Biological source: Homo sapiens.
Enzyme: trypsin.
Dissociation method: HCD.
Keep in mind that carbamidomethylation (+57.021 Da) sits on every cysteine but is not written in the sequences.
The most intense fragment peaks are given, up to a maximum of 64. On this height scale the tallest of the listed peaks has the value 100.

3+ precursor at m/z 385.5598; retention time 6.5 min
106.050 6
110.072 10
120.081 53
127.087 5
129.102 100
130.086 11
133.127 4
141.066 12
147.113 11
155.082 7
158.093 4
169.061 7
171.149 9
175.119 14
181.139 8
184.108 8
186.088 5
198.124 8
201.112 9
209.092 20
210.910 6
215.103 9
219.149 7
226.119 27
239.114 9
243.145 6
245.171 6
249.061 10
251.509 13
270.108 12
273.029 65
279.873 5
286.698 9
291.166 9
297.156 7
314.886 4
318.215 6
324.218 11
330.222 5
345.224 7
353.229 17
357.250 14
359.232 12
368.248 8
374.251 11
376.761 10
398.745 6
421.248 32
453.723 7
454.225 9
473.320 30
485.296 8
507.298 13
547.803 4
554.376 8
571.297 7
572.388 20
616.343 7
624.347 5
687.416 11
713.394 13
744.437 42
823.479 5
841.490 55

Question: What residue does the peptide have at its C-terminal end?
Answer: Lysine, written K.

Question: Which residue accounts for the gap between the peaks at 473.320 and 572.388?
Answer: Subtraction gives 99.068, which matches the residue mass of valine (V) (99.068).

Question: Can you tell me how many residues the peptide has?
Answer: 11 amino acid residues.

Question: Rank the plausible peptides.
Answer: ANKPGDVVRAK, 0.99

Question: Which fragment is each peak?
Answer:
129.102,y1-H2O
130.086,y1-NH3
147.113,y1
158.093,a2
169.061,b2-NH3
186.088,b2
226.119,b5-NH3^2
270.108,internal-PGD
286.698,y5^2
297.156,b3-NH3
374.251,y3
421.248,y8^2
473.320,y4
485.296,y9^2
572.388,y5
624.347,internal-PGDVVR
687.416,y6
744.437,y7
823.479,y8-H2O
841.490,y8